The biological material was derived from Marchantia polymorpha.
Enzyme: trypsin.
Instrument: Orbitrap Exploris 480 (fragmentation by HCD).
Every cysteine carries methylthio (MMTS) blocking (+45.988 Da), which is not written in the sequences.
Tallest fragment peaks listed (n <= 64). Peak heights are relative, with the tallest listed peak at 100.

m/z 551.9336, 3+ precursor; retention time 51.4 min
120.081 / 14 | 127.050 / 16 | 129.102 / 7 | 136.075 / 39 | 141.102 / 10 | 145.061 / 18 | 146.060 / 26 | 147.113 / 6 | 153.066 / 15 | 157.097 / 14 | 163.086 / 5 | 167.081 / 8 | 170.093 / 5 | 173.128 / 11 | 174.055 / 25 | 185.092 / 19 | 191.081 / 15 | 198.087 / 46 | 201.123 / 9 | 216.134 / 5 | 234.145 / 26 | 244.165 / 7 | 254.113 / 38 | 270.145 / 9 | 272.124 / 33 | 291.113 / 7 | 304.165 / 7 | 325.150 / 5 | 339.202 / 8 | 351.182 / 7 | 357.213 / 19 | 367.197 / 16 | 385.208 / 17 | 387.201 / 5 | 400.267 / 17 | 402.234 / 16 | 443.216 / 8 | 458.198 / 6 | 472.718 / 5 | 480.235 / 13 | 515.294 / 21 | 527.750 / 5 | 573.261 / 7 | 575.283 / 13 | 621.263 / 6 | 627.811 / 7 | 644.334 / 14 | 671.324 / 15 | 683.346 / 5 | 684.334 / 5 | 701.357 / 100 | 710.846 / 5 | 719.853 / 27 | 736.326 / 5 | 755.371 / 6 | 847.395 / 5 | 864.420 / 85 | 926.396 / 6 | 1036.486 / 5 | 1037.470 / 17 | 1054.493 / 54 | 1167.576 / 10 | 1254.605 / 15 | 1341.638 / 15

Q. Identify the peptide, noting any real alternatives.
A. GSAPSSIW[Trp->Kynurenin]YGEDRPK
Posterior probability: 0.90

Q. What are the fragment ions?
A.
127.050,b2-H2O+
129.102,y1-H2O+
136.075,imm(Y)
145.061,b2+
147.113,y1+
157.097,internal-PS-CO
167.081,internal-PS-H2O
173.128,internal-SI-CO
185.092,internal-PS
198.087,b3-H2O+
201.123,internal-SI
244.165,y2+
254.113,internal-PSS-H2O
272.124,internal-PSS
304.165,internal-IW[Trp->Kynurenin]
351.182,y6++
385.208,internal-PSSI
400.267,y3+
458.198,internal-GEDR
480.235,y12+++
515.294,y4+
527.750,y8++
575.283,y9-H2O++
627.811,y10++
644.334,y5+
671.324,y11++
683.346,y6-H2O+
684.334,y6-NH3+
701.357,y6+
710.846,y12-H2O++
719.853,y12++
755.371,y13++
847.395,y7-NH3+
864.420,y7+
1036.486,y8-H2O+
1037.470,y8-NH3+
1054.493,y8+
1167.576,y9+
1254.605,y10+
1341.638,y11+